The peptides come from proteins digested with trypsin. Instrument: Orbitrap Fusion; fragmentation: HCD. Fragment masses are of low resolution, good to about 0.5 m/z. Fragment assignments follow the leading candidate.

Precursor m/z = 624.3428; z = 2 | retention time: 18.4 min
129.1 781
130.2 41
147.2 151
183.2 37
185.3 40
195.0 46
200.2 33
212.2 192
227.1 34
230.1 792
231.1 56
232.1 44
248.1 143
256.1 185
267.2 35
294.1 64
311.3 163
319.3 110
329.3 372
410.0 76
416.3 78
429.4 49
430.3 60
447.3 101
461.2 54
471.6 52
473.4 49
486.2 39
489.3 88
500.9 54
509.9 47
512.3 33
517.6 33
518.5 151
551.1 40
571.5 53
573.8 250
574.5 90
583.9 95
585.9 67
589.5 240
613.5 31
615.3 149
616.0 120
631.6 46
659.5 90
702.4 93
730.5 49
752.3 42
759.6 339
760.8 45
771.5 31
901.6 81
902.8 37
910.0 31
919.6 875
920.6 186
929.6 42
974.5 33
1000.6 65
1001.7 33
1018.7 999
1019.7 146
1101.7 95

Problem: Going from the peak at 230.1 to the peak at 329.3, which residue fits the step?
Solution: The gap amounts to 99.2; the matching residue is valine (V) at residue mass 99.1.

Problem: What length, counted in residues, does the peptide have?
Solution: 12 amino acid residues.

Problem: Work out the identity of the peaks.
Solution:
* 129.1 = y1-H2O
* 147.2 = y1
* 212.2 = b2-H2O
* 230.1 = b2
* 311.3 = b3-H2O
* 319.3 = y3
* 329.3 = b3
* 429.4 = y4-H2O
* 430.3 = y4-NH3
* 447.3 = y4
* 489.3 = b4
* 509.9 = y10++
* 518.5 = y5
* 571.5 = y6-H2O
* 573.8 = y11++
* 589.5 = y6
* 615.3 = p-H2O++
* 631.6 = a6
* 659.5 = b6
* 730.5 = b7
* 759.6 = y8
* 760.8 = y8 M+1
* 901.6 = y9-H2O or a9
* 919.6 = y9
* 920.6 = y9 M+1
* 929.6 = b9
* 1018.7 = y10
* 1019.7 = y10 M+1
* 1101.7 = b11

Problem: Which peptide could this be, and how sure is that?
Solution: TKVC[Carbamidomethyl]GIAAQATK
Posterior probability: 0.99
Lower-ranked matches: none

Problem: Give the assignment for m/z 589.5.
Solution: The peak at m/z 589.5 is y6: the last 6 residues (AAQATK), charge 1+.

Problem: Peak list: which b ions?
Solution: b2, b3, b4, b6, b7, b9 and b11.

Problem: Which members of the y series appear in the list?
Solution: y1, y3, y4, y5, y6, y8, y9, y10 and y11.

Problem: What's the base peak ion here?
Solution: That peak, m/z 1018.7, is y10: the last 10 residues (VCGIAAQATK), charge 1+.